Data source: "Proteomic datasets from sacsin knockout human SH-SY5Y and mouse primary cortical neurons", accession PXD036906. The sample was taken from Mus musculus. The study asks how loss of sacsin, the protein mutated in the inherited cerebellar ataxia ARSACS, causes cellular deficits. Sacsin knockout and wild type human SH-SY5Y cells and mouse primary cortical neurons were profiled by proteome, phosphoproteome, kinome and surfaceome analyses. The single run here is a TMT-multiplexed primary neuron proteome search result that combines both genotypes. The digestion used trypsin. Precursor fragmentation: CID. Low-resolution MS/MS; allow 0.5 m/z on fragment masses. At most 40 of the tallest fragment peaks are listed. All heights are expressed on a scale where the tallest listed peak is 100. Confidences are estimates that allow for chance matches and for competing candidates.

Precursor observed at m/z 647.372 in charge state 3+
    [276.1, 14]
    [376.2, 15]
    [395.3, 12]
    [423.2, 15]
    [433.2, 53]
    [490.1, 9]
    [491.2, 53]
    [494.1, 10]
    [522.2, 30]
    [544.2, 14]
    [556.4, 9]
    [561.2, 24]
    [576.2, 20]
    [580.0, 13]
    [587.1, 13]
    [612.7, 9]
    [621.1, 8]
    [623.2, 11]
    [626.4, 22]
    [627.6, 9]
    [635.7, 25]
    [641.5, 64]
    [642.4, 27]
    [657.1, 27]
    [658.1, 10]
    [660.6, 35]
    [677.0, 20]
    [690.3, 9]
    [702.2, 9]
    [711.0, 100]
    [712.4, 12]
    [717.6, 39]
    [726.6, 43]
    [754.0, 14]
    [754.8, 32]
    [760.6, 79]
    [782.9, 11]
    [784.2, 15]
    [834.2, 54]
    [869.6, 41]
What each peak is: 376.2 (y1+ +K[TMT6plex]), 433.2 (y2+ +G), 561.2 (y3+ +Q), 657.1 (b4+), 576.2 (b8++), 626.4 (b9++ +T), 690.3 (b10++ +Q), 754.8 (b11++ +Q), 782.9 (b12++ +G), 544.2 (y3-NH3+), 641.5 (prec-H2O+++), 658.1 (b4+ 13C)
Putative peptide: [TMT6plex]-GQLEPPLWTQQGK[TMT6plex] (confident)
Mods: a TMT 6/10/11-plex tag on the N-terminus and a TMT 6/10/11-plex tag on K13 | Molecular formula: C83[13C]8H144N20[15N]2O24 | Calculated monoisotopic mass: 1939.0933 Da | Cleavages seen: 6 of 12 | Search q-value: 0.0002 | Organism: Mus musculus